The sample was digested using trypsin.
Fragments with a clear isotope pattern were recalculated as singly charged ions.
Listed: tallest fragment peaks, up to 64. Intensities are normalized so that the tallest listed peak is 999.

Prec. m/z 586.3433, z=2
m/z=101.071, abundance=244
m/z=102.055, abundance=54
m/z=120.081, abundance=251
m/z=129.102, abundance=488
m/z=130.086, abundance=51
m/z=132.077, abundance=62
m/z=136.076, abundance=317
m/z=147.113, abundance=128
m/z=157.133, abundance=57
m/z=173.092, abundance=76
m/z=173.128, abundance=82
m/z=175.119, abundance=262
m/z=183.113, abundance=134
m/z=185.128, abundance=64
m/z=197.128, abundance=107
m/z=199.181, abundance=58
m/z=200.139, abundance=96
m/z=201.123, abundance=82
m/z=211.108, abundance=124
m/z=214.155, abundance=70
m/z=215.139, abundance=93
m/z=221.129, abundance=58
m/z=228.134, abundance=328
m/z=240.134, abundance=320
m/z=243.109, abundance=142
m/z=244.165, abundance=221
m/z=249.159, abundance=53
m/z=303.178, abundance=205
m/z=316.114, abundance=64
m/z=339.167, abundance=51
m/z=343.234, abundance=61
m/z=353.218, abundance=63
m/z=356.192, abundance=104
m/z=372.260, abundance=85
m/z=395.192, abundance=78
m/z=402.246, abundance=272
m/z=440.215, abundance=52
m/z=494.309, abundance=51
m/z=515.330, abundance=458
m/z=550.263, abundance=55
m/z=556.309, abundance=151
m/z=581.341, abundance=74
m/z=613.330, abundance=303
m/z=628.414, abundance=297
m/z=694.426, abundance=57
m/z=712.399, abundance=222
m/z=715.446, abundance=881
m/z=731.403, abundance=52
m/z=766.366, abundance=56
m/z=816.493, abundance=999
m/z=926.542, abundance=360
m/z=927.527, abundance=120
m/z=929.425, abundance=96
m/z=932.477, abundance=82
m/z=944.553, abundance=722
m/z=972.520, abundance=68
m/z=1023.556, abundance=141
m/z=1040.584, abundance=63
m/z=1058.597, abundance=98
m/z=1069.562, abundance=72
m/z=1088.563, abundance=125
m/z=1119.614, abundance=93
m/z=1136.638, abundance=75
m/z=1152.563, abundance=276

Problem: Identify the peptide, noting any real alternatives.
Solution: LNQTSILVQR
Assignment confidence: confident, 99%
Other possibilities: nothing close

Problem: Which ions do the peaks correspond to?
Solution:
  101.071 imm(Q)
  173.128 SI-CO internal
  175.119 y1
  183.113 SI-H2O internal
  200.139 a2
  201.123 SI internal
  211.108 b2-NH3
  228.134 b2
  243.109 NQ internal
  303.178 y2
  339.167 b3-NH3
  356.192 b3
  402.246 y3
  440.215 b4-NH3
  515.330 y4
  628.414 y5
  715.446 y6
  816.493 y7
  926.542 y8-H2O
  927.527 y8-NH3
  944.553 y8
  1040.584 y9-H2O
  1058.597 y9

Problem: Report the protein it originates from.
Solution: Cytochrome c oxidase subunit 2 (cox2, Q5MA02, Nicotiana tabacum), residues 205 to 214.

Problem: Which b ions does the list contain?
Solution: b2 and b3.